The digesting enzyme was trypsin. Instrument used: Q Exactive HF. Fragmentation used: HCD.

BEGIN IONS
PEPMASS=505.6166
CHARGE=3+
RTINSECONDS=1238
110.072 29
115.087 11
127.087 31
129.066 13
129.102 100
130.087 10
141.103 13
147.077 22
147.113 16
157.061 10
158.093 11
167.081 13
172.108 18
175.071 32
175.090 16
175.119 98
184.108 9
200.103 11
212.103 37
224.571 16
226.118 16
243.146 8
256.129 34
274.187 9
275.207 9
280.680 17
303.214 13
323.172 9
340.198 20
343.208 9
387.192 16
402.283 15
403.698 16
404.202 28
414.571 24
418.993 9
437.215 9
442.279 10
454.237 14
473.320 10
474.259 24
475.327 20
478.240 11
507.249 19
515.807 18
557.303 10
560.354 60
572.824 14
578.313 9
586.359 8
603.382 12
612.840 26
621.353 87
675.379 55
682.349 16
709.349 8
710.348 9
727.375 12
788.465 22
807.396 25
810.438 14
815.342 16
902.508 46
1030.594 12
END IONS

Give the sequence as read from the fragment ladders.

The precursor is at m/z 505.6166, its charge is 3+, and its neutral mass is 1513.828 Da.

y series, C-terminal end first, starting from the mass of water plus a proton (19.018):
y1 175.119: +156.101 = R
y2 303.214: +128.095 = K
y3 402.283: +99.069 = V
y4 473.320: +71.037 = A
y5 560.354: +87.034 = S
y6 675.379: +115.025 = D
y7 788.465: +113.086 = L/I
y8 902.508: +114.043 = N
y9 1030.594: +128.086 = K
Last y ion to whole peptide (MH+): 484.24 = a gap of unknown composition

Starting from a proton (1.007), the b series reads from the N-terminus:
b2 175.071: +174.064 = a mass that would fit S + S
b? 727.375: +552.304 = a gap of unknown composition

The complement of y 1030.594 lies 310.18 from b 175.071: a gap of unknown composition

So far the sequence reads {174.064}{310.18}KNLDSAVKR, with masses in place of the unread parts. L = Leu or Ile.

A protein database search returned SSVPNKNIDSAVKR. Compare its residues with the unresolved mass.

174.064 Da is SS, whose residues add up to 174.064.
310.18 Da is VPN, whose residues add up to 310.164.
Total: 1513.821 Da calculated, 1513.828 Da from the precursor.

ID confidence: 0.99
Labelled peaks:
a2: 147.077
b2-H2O: 157.061
y1-NH3: 158.093
b2: 175.071
y1: 175.119
internal PN-CO: 184.108
internal PN: 212.103
internal NK: 243.146
b3-H2O: 256.129
y5 2+: 280.680
y2: 303.214
internal PNK: 340.198
y3: 402.283
y11 3+: 414.571
y4: 473.320
y9 2+: 515.807
y5: 560.354
y10 2+: 572.824
y11-NH3 2+: 612.840
y11 2+: 621.353
y6: 675.379
internal PNKNID: 682.349
b7-NH3: 710.348
b7: 727.375
y7: 788.465
y8: 902.508
y9: 1030.594